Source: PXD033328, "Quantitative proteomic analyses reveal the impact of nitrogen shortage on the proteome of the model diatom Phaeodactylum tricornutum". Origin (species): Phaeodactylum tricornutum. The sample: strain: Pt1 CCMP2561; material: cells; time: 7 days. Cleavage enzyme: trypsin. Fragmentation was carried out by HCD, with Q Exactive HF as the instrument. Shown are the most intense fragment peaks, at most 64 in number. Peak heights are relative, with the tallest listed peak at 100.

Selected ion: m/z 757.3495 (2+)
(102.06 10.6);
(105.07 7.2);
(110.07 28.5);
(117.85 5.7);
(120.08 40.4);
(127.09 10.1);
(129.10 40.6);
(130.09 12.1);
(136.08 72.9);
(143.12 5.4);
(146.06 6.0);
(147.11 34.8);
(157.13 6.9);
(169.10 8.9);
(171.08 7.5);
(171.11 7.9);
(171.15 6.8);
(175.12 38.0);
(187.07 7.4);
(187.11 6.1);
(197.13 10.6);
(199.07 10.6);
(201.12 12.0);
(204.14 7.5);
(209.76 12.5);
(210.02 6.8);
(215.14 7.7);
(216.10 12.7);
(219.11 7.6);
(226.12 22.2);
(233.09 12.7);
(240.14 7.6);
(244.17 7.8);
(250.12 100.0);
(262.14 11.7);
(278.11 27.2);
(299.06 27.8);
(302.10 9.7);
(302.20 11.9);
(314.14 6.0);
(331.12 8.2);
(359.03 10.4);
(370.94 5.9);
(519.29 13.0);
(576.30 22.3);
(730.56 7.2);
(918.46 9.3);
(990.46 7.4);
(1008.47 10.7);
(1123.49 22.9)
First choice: NYIDGGGNFGSGLDK
Match confidence: 90%
Mods: none
Formula: C65H96N18O24
Mass error: -0.0 ppm
Share of listed intensity explained: 51%
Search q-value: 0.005
Species: Phaeodactylum tricornutum
Assigned peaks:
(102.06 10.6) = ?;
(105.07 7.2) = ?;
(110.07 28.5) = ?;
(117.85 5.7) = ?;
(120.08 40.4) = F immonium;
(127.09 10.1) = ?;
(129.10 40.6) = y1-H2O;
(130.09 12.1) = y1-NH3;
(136.08 72.9) = Y immonium;
(143.12 5.4) = internal GL-CO;
(146.06 6.0) = ?;
(147.11 34.8) = y1;
(157.13 6.9) = ?;
(169.10 8.9) = ?;
(171.08 7.5) = ?;
(171.11 7.9) = internal GL;
(171.15 6.8) = ?;
(175.12 38.0) = ?;
(187.07 7.4) = ?;
(187.11 6.1) = ?;
(197.13 10.6) = ?;
(199.07 10.6) = ?;
(201.12 12.0) = ?;
(204.14 7.5) = ?;
(209.76 12.5) = ?;
(210.02 6.8) = ?;
(215.14 7.7) = ?;
(216.10 12.7) = ?;
(219.11 7.6) = ?;
(226.12 22.2) = ?;
(233.09 12.7) = ?;
(240.14 7.6) = ?;
(244.17 7.8) = ?;
(250.12 100.0) = a2;
(262.14 11.7) = y2;
(278.11 27.2) = b2;
(299.06 27.8) = ?;
(302.10 9.7) = ?;
(302.20 11.9) = ?;
(314.14 6.0) = ?;
(331.12 8.2) = ?;
(359.03 10.4) = ?;
(370.94 5.9) = ?;
(519.29 13.0) = ?;
(576.30 22.3) = y6;
(730.56 7.2) = ?;
(918.46 9.3) = ?;
(990.46 7.4) = y11-H2O;
(1008.47 10.7) = y11;
(1123.49 22.9) = y12